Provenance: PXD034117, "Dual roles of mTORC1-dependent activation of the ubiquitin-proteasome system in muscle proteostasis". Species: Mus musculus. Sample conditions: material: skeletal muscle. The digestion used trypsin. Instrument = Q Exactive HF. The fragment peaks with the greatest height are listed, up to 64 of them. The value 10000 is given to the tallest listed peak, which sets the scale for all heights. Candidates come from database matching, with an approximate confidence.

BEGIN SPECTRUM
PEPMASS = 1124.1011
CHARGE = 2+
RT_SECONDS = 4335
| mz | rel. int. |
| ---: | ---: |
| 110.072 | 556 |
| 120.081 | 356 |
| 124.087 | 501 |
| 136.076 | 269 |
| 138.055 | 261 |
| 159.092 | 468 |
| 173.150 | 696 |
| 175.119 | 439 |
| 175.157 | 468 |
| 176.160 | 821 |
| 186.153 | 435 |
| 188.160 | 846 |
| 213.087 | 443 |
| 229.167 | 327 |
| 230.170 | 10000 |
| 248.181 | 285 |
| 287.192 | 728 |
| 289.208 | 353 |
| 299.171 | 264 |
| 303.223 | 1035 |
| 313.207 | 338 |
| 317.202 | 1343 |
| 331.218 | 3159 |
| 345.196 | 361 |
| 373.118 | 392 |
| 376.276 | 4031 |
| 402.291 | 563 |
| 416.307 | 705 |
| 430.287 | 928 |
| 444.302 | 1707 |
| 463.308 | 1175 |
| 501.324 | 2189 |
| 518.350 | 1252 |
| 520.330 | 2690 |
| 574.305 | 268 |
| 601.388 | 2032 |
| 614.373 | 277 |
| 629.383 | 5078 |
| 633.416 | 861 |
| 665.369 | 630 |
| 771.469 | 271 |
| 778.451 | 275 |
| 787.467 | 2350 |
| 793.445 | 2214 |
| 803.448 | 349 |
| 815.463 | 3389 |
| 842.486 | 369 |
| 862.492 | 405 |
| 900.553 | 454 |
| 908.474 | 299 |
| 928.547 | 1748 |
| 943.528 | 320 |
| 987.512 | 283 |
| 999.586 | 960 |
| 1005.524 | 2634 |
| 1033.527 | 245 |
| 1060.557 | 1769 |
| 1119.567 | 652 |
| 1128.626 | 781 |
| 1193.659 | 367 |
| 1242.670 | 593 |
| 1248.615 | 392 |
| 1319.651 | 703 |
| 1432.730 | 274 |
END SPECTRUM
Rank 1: [TMT6plex]-TLGQWIAENPDC[Carbamidomethyl]LGSK[TMT6plex]
Certainty: near certain, 99%
Modifications: a TMT 6/10/11-plex tag on the N-terminus, carbamidomethylation on C12 and a TMT 6/10/11-plex tag on K16; Monoisotopic mass: 2246.1771 Da; Precursor mass error: +4.7 ppm; Bonds covered: 15 of 15; Species: Mus musculus
Assignments: 230.170 [intact tag]; 629.383 [b4]; 376.276 [y1]; 815.463 [b5]; 331.218 [b1]; 520.330 [y3]; 1005.524 [y7]; 787.467 [a5]; 793.445 [y5]; 501.324 [b3]; 601.388 [a4]; 928.547 [b6]; 444.302 [b2]; 463.308 [y2]; 303.223 [a1]; 999.586 [b7]; 633.416 [y4]; 1128.626 [b8]; 416.307 [a2]; 1319.651 [y10]; 1119.567 [y8]; 1242.670 [b9]; 159.092 [imm. W]; 900.553 [a6]; 213.087 [internal PD]; 1248.615 [y9]; 373.118 [internal PDC[Carbamidomethyl]]; 908.474 [y6]; 987.512 [y7-H2O]; 1432.730 [y11]; 299.171 [internal LGQ]